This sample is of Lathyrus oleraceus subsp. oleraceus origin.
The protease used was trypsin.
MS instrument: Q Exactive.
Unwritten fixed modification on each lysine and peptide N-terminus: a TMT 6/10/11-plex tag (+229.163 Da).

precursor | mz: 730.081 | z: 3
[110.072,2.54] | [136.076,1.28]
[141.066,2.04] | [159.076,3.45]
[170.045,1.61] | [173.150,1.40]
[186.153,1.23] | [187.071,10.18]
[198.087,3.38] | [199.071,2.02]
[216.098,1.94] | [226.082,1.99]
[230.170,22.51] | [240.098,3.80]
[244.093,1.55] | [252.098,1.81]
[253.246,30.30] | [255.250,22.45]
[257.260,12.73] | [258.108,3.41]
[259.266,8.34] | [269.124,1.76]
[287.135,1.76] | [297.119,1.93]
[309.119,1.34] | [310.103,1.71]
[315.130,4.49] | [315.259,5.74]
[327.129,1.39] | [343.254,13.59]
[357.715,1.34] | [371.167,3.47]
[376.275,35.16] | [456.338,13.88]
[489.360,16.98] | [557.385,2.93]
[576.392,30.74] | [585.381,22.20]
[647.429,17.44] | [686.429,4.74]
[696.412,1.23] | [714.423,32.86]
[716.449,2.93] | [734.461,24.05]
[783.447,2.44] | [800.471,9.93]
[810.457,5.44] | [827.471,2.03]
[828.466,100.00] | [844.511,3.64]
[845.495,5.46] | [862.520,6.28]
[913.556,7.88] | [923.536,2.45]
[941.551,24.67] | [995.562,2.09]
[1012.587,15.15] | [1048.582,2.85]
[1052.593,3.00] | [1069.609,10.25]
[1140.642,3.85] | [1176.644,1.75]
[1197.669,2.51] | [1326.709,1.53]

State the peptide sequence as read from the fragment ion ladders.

Neutral mass 2187.221 Da (precursor m/z 730.081, 3+).

y ions in order from the C-terminus, measured from water plus a proton (19.018):
y1 376.275: +357.257 = K(+229.16)
y2 489.360: +113.085 = L/I
y3 576.392: +87.032 = S
y4 647.429: +71.037 = A
y5 734.461: +87.032 = S
y6 862.520: +128.059 = Q
y ion 1048.582: +186.062 = a gap consistent with W, or A + D, or E + G
y ion 1176.644: +128.062 = a gap consistent with Q, or A + G
Mass difference, last y ion to MH+: 1011.58 = a gap, left open

The b series goes from the N-terminus, and its starting value is a proton (1.007):
b1 343.254: +342.247 = L/I with the terminal +229.16
b2 456.338: +113.084 = L/I
b3 585.381: +129.043 = E
b4 714.423: +129.042 = E
b5 828.466: +114.043 = N
b6 941.551: +113.085 = L/I
b7 1012.587: +71.036 = A
b8 1069.609: +57.022 = G
b9 1140.642: +71.033 = A
b10 1197.669: +57.027 = G
b11 1326.709: +129.040 = E

The spectrum is assigned to ILEENIAGAGEQSASLK, calculated mass 2187.215 Da. The steps do not tell L from I, so the letters chosen there are not shown by the ladders.

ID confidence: very strong, 99%
Matched peaks:
m/z 376.275: y1
m/z 489.360: y2
m/z 576.392: y3
m/z 647.429: y4
m/z 734.461: y5
m/z 862.520: y6
m/z 1048.582: y8
m/z 1176.644: y10
m/z 343.254: b1
m/z 456.338: b2
m/z 585.381: b3
m/z 714.423: b4
m/z 828.466: b5
m/z 941.551: b6
m/z 1012.587: b7
m/z 1069.609: b8
m/z 1140.642: b9
m/z 1197.669: b10
m/z 1326.709: b11
m/z 716.449: y5-H2O
m/z 844.511: y6-H2O
m/z 845.495: y6-NH3
m/z 696.412: b4-H2O
m/z 810.457: b5-H2O
m/z 923.536: b6-H2O
m/z 995.562: b7-NH3
m/z 315.259: a1
m/z 557.385: a3
m/z 686.429: a4
m/z 800.471: a5
m/z 913.556: a6
m/z 141.066: int SA-H2O
m/z 159.076: int SA
m/z 187.071: int GE
m/z 198.087: int QS-H2O
m/z 216.098: int QS
m/z 226.082: int EN-H2O
m/z 240.098: int EQ-H2O
m/z 244.093: int EN
m/z 258.108: int EQ
m/z 269.124: int QSA-H2O
m/z 287.135: int QSA
m/z 297.119: int GEQ-H2O
m/z 315.130: int GEQ
m/z 230.170: whole tag